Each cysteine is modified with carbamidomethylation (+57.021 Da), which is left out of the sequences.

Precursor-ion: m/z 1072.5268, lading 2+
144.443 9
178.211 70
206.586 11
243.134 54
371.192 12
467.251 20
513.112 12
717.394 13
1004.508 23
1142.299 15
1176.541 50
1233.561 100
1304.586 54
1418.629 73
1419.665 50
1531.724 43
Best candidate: ELIEQLNAGGDSAEAALSEAR, strong
Modifications: none
Elemental formula: C88H146N26O36
Matched intensity: 73%
Bond coverage: 8 of 20
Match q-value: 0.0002
Protein: Uncharacterized protein C05D11.1-like (LOC113501061, A0A7E5WAX2)
Protein positions: 715-735
Order taken from the database: E1-L2, I3-Q5, G10-D11, S12-E14, A15-R21
Peaks accounted for: y7+ = 717.39, y10+ = 1004.51, y12+ = 1176.54, y13+ = 1233.56, y14+ = 1304.59, y15+ = 1418.63, y16+ = 1531.72, b2+ = 243.13, b4-H2O+ = 467.25, int. IEQ = 371.19

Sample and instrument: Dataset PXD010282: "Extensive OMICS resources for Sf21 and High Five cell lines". The study's record names Spodoptera frugiperda and Trichoplusia ni. Sample conditions: strain: High Five; material: cells; extract: tryptic peptides, high pH reversed-phase prefractionated; method: MaxQuant Andromeda peak list, HCD FTMS. Digestion enzyme: trypsin. Where isotope peaks gave a fragment's charge, it was converted to its singly charged m/z.